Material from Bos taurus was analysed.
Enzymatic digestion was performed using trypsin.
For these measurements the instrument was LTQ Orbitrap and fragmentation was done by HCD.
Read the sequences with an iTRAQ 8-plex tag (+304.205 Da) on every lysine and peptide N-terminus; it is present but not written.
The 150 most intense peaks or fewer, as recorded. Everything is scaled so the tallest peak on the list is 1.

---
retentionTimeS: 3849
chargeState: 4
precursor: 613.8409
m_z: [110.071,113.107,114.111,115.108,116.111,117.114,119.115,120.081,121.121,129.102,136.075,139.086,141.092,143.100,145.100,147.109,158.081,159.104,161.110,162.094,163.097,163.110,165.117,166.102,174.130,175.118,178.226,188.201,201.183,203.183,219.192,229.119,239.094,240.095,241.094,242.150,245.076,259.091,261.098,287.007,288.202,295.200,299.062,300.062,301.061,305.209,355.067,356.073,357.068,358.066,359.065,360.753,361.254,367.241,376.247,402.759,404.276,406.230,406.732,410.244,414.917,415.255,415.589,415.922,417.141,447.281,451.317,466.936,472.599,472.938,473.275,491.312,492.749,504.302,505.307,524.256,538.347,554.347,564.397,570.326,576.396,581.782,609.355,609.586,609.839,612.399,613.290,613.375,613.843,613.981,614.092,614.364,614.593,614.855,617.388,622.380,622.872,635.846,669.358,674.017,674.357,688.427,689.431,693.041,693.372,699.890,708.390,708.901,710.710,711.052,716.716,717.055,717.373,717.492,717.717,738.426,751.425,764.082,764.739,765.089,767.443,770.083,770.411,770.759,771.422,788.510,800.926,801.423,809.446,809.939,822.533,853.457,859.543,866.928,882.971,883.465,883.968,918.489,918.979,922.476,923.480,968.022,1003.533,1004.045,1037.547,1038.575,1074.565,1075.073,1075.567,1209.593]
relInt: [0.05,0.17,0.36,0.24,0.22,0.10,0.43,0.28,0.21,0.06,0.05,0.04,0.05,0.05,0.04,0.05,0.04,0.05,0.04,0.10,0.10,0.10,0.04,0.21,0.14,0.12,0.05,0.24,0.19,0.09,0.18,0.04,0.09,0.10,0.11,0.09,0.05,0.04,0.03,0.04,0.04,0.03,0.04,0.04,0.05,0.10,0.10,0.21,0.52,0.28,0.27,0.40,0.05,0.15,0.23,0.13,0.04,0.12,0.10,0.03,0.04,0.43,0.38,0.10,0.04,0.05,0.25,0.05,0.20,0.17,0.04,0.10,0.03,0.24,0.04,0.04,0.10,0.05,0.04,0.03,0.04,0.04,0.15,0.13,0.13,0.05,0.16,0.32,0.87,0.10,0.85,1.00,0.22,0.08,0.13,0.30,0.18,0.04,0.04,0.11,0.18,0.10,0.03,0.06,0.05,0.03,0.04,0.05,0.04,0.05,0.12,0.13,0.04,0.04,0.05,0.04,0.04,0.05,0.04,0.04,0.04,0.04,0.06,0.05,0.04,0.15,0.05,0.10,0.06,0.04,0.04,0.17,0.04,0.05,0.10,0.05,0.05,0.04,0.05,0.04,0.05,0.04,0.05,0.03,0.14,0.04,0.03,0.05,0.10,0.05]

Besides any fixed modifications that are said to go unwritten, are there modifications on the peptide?
No modification to report.

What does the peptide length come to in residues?
Residue count: 17.

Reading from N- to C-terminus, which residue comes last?
Lysine [K].

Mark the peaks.
* 613.843 = prec++++
* 614.092 = prec++++ iso1
* 119.115 = tag reporter
* 415.255 = y7+++
* 360.753 = y3++
* 415.589 = y7+++ iso1
* 114.111 = tag reporter
* 622.380 = y7++
* 451.317 = y1+
* 115.108 = tag reporter
* 504.302 = b3+
* 376.247 = b1+
* 116.111 = tag reporter
* 121.121 = tag reporter
* 472.599 = y9+++
* 472.938 = y9+++ iso1
* 113.107 = tag reporter
* 1037.547 = b8+
* 609.839 = prec-NH3++++ iso1
* 617.388 = b4+
* 609.586 = prec-NH3++++
* 882.971 = y12++
* 305.209 = whole tag
* 688.427 = b5+
* 117.114 = tag reporter
* 415.922 = y7+++ iso2
* 242.150 = int(AGL)
* 809.446 = y11++
* 693.041 = y16+++
* 693.372 = y16+++ iso1
* 883.465 = y12++ iso1
* 923.480 = b15++
* 361.254 = y3++ iso1
* 1209.593 = b10+
* 1003.533 = y15++
* 883.968 = y12++ iso2
* 800.926 = y11-NH3++
* 866.928 = b14++
* 447.281 = b2+
* 110.071 = Imm-H
* 918.489 = y13++
* 473.275 = y9+++ iso2
* 708.390 = y9++
* 505.307 = b3+ iso1
* 669.358 = y15+++
* 524.256 = int(HRTE)
* 689.431 = b5+ iso1
* 699.890 = y9-NH3++

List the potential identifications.
AAGLAFSDGDHRTEIRK [almost certain, 99%]

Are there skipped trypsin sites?
2 missed, following R12 and R16.

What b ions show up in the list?
b1, b2, b3, b4, b5, b8, b10, b14 and b15.

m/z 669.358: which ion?
The peak at m/z 669.358 is the ion y15+++, which here means the last 15 residues (GLAFSDGDHRTEIRK), charge 3+.